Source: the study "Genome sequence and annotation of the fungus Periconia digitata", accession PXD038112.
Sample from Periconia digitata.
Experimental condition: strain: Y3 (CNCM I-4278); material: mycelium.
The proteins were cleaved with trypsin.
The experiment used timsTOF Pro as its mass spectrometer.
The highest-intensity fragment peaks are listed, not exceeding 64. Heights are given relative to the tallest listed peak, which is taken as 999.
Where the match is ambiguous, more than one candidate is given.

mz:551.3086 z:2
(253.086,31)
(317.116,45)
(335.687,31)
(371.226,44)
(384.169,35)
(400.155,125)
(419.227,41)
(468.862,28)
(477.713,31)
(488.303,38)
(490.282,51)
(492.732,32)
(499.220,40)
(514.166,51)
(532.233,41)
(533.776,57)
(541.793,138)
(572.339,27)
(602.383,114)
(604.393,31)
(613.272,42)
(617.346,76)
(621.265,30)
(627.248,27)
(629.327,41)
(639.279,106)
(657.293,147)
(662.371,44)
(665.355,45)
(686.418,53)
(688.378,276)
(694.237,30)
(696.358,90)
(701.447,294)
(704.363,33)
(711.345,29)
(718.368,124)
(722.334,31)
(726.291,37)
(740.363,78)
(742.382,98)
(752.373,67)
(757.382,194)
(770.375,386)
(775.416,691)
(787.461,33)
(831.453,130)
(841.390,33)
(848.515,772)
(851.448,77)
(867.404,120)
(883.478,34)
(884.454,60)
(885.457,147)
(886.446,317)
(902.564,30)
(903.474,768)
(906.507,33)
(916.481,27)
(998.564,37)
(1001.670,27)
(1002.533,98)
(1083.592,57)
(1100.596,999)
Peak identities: 335.687 y6-H2O^2; 488.303 y4; 617.346 y5; 688.378 y6; 775.416 y7; 885.457 y8-H2O; 886.446 y8-NH3; 903.474 y8; 1002.533 y9
Proposed peptides: {"VVQSAEDLIK": "99%"}
Modified residues: none | Error: -4.6 ppm | Explained intensity: 31% | Bond coverage: 6 of 9 | Protein: O-methyltransferase C-terminal domain-containing protein (PDIGIT_LOCUS1693, A0A9W4XQ87) | Taxon: Periconia digitata | Neutral mass: 1100.603 Da
Probably mixed in: DHFVTGIIAK (2+), giving 400.155 b3; 602.383 y6; 657.293 b6; 701.447 y7; 770.375 b7; 848.515 y8